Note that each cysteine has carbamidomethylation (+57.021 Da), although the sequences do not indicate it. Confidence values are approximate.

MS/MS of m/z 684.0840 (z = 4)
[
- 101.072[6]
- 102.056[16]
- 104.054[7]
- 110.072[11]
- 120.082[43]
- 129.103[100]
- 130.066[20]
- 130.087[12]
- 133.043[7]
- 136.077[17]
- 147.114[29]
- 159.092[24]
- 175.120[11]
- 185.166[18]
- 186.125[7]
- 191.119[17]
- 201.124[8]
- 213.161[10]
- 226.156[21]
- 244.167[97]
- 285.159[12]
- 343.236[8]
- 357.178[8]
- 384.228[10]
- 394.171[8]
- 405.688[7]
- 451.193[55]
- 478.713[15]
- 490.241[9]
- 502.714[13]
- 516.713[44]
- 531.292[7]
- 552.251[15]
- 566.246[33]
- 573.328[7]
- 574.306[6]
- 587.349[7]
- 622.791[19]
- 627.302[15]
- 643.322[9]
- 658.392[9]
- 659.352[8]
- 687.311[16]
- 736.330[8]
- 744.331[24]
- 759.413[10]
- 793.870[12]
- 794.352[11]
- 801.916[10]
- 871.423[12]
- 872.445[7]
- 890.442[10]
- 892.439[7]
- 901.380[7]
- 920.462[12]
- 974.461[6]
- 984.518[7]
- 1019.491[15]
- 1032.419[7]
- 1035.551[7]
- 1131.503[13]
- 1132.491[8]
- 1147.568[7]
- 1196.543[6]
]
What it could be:
1) AFDRHCNMVLENVKEMWTEVPK 99%
Modified residues: only the fixed ones
Theoretical neutral mass: 2732.2873 Da
Precursor error: +7.2 ppm
Cleavages seen: 17 of 21
What each peak is:
[
- 101.072[6] <?>
- 102.056[16] <imm. E>
- 104.054[7] <imm. M>
- 110.072[11] <imm. H>
- 120.082[43] <imm. F>
- 129.103[100] <y1-H2O>
- 130.066[20] <?>
- 130.087[12] <y1-NH3>
- 133.043[7] <imm. C(cam)>
- 136.077[17] <?>
- 147.114[29] <y1>
- 159.092[24] <imm. W>
- 175.120[11] <?>
- 185.166[18] <int. VL-CO>
- 186.125[7] <?>
- 191.119[17] <a2>
- 201.124[8] <?>
- 213.161[10] <int. VL>
- 226.156[21] <y2-H2O>
- 244.167[97] <y2>
- 285.159[12] <?>
- 343.236[8] <y3>
- 357.178[8] <int. LEN>
- 384.228[10] <?>
- 394.171[8] <b6^2>
- 405.688[7] <?>
- 451.193[55] <b7^2>
- 478.713[15] <?>
- 490.241[9] <b4>
- 502.714[13] <?>
- 516.713[44] <b8^2>
- 531.292[7] <?>
- 552.251[15] <?>
- 566.246[33] <b9^2>
- 573.328[7] <y5>
- 574.306[6] <?>
- 587.349[7] <?>
- 622.791[19] <b10^2>
- 627.302[15] <b5>
- 643.322[9] <?>
- 658.392[9] <?>
- 659.352[8] <?>
- 687.311[16] <b11^2>
- 736.330[8] <?>
- 744.331[24] <b12^2>
- 759.413[10] <y6>
- 793.870[12] <b13^2>
- 794.352[11] <?>
- 801.916[10] <y13^2>
- 871.423[12] <?>
- 872.445[7] <y7-H2O>
- 890.442[10] <y7>
- 892.439[7] <?>
- 901.380[7] <b7>
- 920.462[12] <?>
- 974.461[6] <?>
- 984.518[7] <?>
- 1019.491[15] <y8>
- 1032.419[7] <b8>
- 1035.551[7] <?>
- 1131.503[13] <?>
- 1132.491[8] <?>
- 1147.568[7] <?>
- 1196.543[6] <?>
]

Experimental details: The origin of the sample is Homo sapiens. Sample conditions: material: cell line; strain: OVCA433. The protease used was trypsin. Precursor fragmentation: HCD.